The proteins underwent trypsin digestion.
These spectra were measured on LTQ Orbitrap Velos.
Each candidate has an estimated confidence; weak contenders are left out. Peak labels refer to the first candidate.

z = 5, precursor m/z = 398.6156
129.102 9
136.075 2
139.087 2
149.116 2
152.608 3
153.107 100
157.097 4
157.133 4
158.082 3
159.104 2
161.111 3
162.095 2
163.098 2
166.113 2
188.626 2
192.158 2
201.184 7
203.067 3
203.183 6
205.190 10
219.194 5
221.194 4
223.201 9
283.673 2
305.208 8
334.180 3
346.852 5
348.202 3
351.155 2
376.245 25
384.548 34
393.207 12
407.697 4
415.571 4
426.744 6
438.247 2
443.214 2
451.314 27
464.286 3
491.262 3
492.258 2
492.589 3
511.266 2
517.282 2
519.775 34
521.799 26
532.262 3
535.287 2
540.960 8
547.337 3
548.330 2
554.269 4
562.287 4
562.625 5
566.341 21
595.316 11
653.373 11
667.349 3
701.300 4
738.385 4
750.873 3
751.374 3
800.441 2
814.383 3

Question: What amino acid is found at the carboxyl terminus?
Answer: Lysine, i.e. K.

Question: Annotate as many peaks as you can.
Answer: y2 2+ at 283.673, intact tag at 305.208, b1 at 376.245, y1 at 451.314, b6 2+ at 464.286, b7 2+ at 521.799, y2-H2O at 548.330, y2 at 566.341, b8 2+ at 595.316, y3 at 653.373, y10 2+ at 750.873, y10 2+ M+1 at 751.374, y4 at 800.441

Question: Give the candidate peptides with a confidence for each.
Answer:
1) [+304.2054]-ALGRPQDM[+15.9949]FSDK[+304.2054]	0.99

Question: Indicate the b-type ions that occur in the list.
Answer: b1, b6, b7 and b8.

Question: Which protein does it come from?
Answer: Photosystem I P700 chlorophyll a apoprotein A1 (psaA, A0T0L9), residues 464 to 475.